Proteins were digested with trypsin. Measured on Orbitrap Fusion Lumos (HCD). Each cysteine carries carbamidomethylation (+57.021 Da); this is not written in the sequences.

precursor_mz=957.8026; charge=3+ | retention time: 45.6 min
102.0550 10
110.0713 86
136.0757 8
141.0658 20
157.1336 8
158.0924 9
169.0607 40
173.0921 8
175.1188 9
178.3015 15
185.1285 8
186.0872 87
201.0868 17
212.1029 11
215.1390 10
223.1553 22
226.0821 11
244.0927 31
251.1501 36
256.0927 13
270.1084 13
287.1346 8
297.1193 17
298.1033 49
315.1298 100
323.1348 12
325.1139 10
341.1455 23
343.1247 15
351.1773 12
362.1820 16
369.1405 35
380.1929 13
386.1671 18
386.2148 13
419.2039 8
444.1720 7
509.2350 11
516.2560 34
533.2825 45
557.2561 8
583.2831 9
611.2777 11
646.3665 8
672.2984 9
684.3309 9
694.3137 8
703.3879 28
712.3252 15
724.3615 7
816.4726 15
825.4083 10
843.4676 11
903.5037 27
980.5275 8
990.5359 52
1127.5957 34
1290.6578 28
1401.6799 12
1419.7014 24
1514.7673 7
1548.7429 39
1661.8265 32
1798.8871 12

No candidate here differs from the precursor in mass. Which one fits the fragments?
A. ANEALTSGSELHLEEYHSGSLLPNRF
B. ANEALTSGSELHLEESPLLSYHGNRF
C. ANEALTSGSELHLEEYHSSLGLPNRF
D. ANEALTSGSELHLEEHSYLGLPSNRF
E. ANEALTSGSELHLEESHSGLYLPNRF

Candidate C: ANEALTSGSELHLEEYHSSLGLPNRF.

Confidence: 0.99
Peak identities: y4 = 533.2825, y5 = 646.3665, y6 = 703.3879, y7 = 816.4726, y8 = 903.5037, y9 = 990.5359, y10 = 1127.5957, y11 = 1290.6578, y12 = 1419.7014, y13 = 1548.7429, y14 = 1661.8265, y15 = 1798.8871, b2 = 186.0872, b3 = 315.1298, b4 = 386.1671, y3-NH3 = 419.2039, y4-NH3 = 516.2560, y12-H2O = 1401.6799, b2-NH3 = 169.0607, b3-H2O = 297.1193, b3-NH3 = 298.1033, b4-NH3 = 369.1405, a2 = 158.0924, a3 = 287.1346, AL-CO internal = 157.1336, EA-CO internal = 173.0921, AL internal = 185.1285, EA internal = 201.0868, PN internal = 212.1029, LT internal = 215.1390, LH-CO internal = 223.1553, NE-H2O internal = 226.0821, NE internal = 244.0927, LH internal = 251.1501, ELH-H2O internal = 362.1820, ELH internal = 380.1929, HLEE internal = 509.2350, Imm-E = 102.0550, Imm-H = 110.0713, Imm-Y = 136.0757